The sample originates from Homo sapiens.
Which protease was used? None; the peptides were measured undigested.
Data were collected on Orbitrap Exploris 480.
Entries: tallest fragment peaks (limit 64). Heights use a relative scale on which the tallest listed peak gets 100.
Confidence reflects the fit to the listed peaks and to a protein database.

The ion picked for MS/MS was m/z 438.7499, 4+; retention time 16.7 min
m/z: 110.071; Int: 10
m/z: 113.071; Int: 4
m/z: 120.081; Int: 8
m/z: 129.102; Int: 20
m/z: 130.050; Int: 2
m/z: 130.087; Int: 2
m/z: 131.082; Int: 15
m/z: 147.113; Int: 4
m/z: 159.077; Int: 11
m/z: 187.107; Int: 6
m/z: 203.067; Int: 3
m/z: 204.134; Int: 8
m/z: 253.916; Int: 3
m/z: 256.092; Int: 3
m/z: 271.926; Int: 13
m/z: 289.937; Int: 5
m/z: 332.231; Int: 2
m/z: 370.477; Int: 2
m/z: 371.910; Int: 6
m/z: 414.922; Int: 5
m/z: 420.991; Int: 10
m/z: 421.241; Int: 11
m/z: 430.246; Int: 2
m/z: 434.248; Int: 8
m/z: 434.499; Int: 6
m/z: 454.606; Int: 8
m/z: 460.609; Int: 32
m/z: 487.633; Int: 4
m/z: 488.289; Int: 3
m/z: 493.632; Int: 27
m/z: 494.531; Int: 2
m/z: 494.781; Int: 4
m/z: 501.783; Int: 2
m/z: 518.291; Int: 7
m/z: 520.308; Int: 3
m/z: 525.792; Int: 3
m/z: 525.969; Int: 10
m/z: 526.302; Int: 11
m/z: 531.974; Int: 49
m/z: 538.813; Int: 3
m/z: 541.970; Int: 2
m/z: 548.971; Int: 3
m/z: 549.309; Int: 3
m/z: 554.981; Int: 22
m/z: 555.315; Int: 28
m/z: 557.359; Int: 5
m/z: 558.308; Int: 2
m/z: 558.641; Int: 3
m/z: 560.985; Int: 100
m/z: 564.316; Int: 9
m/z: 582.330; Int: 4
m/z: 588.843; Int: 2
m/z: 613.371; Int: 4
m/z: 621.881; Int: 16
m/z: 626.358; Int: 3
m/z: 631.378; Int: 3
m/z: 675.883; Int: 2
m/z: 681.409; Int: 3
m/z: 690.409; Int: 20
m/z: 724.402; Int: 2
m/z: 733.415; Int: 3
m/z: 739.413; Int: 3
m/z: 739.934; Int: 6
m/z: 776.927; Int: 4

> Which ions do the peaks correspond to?
147.113,y1
204.134,y2
332.231,y3
518.291,y5
631.378,y6
557.359,y10++
371.910,y10+++
621.881,y11++
414.922,y11+++
690.409,y12++
460.609,y12+++
493.632,y13+++
370.477,y13++++
531.974,y14+++
560.985,y15+++
420.991,y15++++
159.077,b2
129.102,y1-H2O
130.087,y1-NH3
187.107,y2-NH3
613.371,y6-H2O
681.409,y12-H2O++
256.092,b3-H2O
131.082,a2
434.248,parent-H2O++++
203.067,internal SD
110.071,imm H
421.241,y15++++ isotope
434.499,parent-H2O++++ isotope

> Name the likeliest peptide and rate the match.
ASDVHEVRKVLGEKGK [very high, 99%]